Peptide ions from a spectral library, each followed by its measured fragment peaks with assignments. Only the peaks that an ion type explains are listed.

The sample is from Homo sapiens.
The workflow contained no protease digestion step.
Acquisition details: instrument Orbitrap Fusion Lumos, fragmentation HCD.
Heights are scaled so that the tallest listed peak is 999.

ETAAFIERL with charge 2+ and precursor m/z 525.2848
115.087	18	int AA-CO
120.081	103	immonium F
132.102	32	y(1)
143.081	24	int AA
145.097	22	int TA-CO
173.092	29	int TA
191.118	46	int AF-CO
203.103	105	a(2)
213.087	161	b(2)-H2O
219.113	19	int AF
231.098	79	b(2)
233.165	40	int FI-CO
243.134	26	int IE
244.129	20	int TAA
261.159	15	int FI
271.176	13	y(2)-NH3
284.124	262	b(3)-H2O
288.203	91	y(2)
290.150	18	int AAF
302.134	72	b(3)
339.203	79	y(5)++
355.161	261	b(4)-H2O
373.172	22	b(4)
399.235	31	y(3)-H2O
417.245	350	y(3)
502.230	58	b(5)-H2O
530.330	687	y(4)
546.304	30	int FIER
677.398	999	y(5)
748.435	490	y(6)
819.472	574	y(7)
920.523	43	y(8)
Certainty: 99%

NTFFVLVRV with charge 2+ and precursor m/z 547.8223
120.081	469	immonium F
188.103	318	a(2)
198.087	126	b(2)-H2O
216.098	255	b(2)
274.187	86	y(2)
345.156	133	b(3)-H2O
363.168	68	b(3)
373.255	109	y(3)
486.341	334	y(4)
495.261	75	int TFFV
510.236	71	b(4)
585.408	508	y(5)
732.479	999	y(6)
879.547	835	y(7)
Certainty: 99%

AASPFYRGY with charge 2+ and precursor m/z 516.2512
115.087	142	a(2)
120.081	42	immonium F
136.076	23	immonium Y
143.082	244	b(2)
157.097	125	int SP-CO
159.076	31	int AS
167.082	24	int SP-H2O
182.081	15	y(1)
185.092	126	int SP
212.103	15	b(3)-H2O
217.134	78	int PF-CO
230.114	127	b(3)
245.128	50	int PF
314.150	62	int SPF-H2O
332.161	19	int SPF
353.171	48	y(5)++
395.204	53	y(3)
401.698	999	y(6)++
436.209	198	y(7)-H2O++
445.214	158	y(7)++
467.240	10	int FYR
471.728	18	y(8)-H2O++
558.267	424	y(4)
564.293	23	int PFYR
705.336	681	y(5)
785.363	21	y(6)-NH3
802.389	900	y(6)
871.404	11	y(7)-H2O
872.396	13	y(7)-NH3
889.421	339	y(7)
960.458	40	y(8)
Certainty: 99%

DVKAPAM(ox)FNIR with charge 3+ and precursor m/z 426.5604
120.081	411	immonium F
175.119	421	y(1)
187.108	999	a(2)
215.103	91	b(2)
271.176	89	y(2)-NH3
288.203	209	y(2)
368.230	127	int KAPA
396.224	136	b(4)-H2O
400.724	363	y(7)-CH4SO++
402.246	347	y(3)
414.235	409	b(4)
432.723	253	y(7)++
500.293	123	y(9)-CH4SO++
500.793	129	y(9)-CH4SO++ M+1
511.288	95	b(5)
532.288	130	y(9)++
549.314	908	y(4)
582.325	445	b(6)
632.351	323	y(5)-CH4SO
696.352	155	y(5)
703.388	149	y(6)-CH4SO
767.386	128	y(6)
800.440	408	y(7)-CH4SO
864.439	194	y(7)
871.476	83	y(8)-CH4SO
872.482	84	y(8)-CH4SO M+1
Certainty: 99%

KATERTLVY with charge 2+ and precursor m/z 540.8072
136.076	241	immonium Y
182.081	308	y(1)
183.113	187	b(2)-NH3
200.139	179	b(2)
281.150	171	y(2)
400.735	303	b(7)++
441.265	135	b(8)-H2O++
450.270	736	b(8)++
531.802	183	p-H2O++
532.297	415	p-NH3++
780.423	163	y(6)
800.467	219	b(7)
881.471	817	y(7)
899.530	296	b(8)
952.510	999	y(8)
Certainty: 99%